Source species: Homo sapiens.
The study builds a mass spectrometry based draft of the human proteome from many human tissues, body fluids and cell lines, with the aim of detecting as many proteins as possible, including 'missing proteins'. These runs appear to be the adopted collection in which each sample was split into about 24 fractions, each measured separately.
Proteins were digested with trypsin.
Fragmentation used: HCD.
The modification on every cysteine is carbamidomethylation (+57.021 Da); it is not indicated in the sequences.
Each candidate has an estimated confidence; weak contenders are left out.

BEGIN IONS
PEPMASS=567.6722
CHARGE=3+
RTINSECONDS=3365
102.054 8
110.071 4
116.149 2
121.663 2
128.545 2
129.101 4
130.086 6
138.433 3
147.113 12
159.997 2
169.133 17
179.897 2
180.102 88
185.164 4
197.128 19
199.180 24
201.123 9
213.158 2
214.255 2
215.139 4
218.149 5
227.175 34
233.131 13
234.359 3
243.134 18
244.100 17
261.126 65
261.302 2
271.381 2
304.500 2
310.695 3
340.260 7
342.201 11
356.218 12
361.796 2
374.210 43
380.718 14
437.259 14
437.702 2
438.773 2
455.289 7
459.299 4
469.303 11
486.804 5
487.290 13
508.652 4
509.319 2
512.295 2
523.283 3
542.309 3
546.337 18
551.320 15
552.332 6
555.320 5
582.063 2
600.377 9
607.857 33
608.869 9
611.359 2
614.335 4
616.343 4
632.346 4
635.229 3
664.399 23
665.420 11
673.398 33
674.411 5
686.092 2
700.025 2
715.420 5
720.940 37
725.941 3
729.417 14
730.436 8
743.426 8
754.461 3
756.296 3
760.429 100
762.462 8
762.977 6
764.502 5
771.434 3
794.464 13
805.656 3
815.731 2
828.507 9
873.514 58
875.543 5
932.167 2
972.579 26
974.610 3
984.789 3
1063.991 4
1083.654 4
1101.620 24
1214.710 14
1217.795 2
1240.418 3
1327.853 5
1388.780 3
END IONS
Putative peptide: LM(+15.99)LLLEVISGERLAK
Probability: 99%
Calculated mass: 1699.9906 Da; Bond coverage: 11 of 14; Organism: Homo sapiens; Observed mass: 1699.995 Da; Order not fixed by the main ion series: G10-L13
Ion assignments: 102.054 (imm(E)) | 129.101 (y1-H2O) | 130.086 (y1-NH3) | 147.113 (y1) | 185.164 (internal VI-CO) | 197.128 (b2-CH4SO) | 199.180 (internal LL-CO) | 201.123 (y2-NH3) | 213.158 (internal VI) | 215.139 (internal LE-CO) | 218.149 (y2) | 227.175 (internal LL) | 233.131 (a2) | 243.134 (internal LE) | 261.126 (b2) | 340.260 (internal LLL) | 342.201 (internal LEV) | 356.218 (internal LLE) | 374.210 (b3) | 380.718 (y7^2) | 437.259 (y8^2) | 455.289 (internal LLEV) | 459.299 (a4) | 469.303 (internal LLLE) | 487.290 (b4) | 542.309 (y10-H2O^2) | 546.337 (parent-CH4SO^3) | 551.320 (y10^2) | 600.377 (b5) | 607.857 (y11^2) | 664.399 (y12^2) | 665.420 (b6-CH4SO) | 673.398 (y6) | 720.940 (y13^2) | 729.417 (b6) | 760.429 (y7) | 762.462 (y14-CH4SO^2) | 794.464 (y14^2) | 873.514 (y8) | 972.579 (y9) | 1101.620 (y10) | 1214.710 (y11)